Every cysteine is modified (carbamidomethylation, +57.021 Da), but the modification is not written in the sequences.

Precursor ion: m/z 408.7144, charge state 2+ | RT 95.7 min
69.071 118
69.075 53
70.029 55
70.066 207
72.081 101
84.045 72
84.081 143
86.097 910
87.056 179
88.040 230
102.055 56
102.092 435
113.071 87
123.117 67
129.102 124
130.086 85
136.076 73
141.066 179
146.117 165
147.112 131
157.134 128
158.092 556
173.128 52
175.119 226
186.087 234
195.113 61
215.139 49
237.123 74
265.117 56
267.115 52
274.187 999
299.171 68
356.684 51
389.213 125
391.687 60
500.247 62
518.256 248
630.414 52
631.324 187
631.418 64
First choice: NALEDVR
Assignment confidence: confident, 99%
Elemental formula: C33H57N11O13
Precursor mass error: +0.6 ppm
Backbone bonds with an ion: 5 of 6
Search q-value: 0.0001
Species: Danio rerio
Precursor neutral mass: 815.414 Da
Residues the ladder does not order: N1-A2
Assignments:
274.187	y2
86.097	imm(L/I)
158.092	a2
518.256	y4
186.087	b2
88.040	imm(D)
175.119	y1
87.056	a1
389.213	y3
72.081	imm(V)
84.045	imm(E-H2O)
299.171	b3
500.247	y4-H2O
102.055	imm(E)

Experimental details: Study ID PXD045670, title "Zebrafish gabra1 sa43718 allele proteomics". Taxonomy: Danio rerio. TCA precipitation, PreOmics iST tryptic digestion, C18 nanoLC (180 min gradient), Q Exactive Plus DDA top10 positive mode, label-free spectral counts. Sample details: material: whole brain homogenate. Protease: trypsin.